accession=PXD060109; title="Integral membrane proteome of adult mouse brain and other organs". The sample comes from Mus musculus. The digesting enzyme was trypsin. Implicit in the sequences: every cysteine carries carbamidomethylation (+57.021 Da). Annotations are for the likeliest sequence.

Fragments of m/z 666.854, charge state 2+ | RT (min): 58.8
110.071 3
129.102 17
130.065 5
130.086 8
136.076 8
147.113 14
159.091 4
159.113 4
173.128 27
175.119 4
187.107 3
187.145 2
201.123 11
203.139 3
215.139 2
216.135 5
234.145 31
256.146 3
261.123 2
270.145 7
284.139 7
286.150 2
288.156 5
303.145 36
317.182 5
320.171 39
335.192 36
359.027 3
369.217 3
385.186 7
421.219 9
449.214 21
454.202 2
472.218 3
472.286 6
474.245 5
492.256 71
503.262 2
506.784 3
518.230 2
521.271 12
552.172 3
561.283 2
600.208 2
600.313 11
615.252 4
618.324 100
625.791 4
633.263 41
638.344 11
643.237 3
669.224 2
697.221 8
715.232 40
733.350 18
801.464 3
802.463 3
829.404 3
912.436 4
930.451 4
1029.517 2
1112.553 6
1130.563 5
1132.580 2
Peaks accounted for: none made
Match: no peptide assigned
Measured neutral mass: 1331.693 Da